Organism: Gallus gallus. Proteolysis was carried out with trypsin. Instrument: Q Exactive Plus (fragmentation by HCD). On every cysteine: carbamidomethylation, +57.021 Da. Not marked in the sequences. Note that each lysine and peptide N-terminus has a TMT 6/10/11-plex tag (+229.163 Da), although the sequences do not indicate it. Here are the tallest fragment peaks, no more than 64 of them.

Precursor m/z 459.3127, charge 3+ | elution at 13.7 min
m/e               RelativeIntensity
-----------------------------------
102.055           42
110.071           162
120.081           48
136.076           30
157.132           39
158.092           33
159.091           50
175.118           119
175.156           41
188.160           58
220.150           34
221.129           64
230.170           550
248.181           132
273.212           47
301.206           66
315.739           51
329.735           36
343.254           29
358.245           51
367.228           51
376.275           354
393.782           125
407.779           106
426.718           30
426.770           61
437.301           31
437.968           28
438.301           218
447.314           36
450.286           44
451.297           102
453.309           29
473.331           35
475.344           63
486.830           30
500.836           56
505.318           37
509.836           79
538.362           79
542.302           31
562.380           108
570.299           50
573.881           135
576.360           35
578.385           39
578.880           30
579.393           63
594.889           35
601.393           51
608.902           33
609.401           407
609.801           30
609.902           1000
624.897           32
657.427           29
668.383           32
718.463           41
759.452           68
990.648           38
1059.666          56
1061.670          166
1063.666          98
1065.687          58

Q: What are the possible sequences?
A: AKGVSVK (99%)

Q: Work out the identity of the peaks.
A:
- 376.275: y1
- 475.344: y2
- 562.380: y3
- 718.463: y5
- 538.362: y6^2
- 301.206: b1
- 329.735: b2^2
- 358.245: b3^2
- 407.779: b4^2
- 451.297: b5^2
- 500.836: b6^2
- 273.212: a1
- 453.309: prec-H2O^3
- 230.170: intact tag

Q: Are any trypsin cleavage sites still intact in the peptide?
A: No cut occurred after K2, so the count is 1.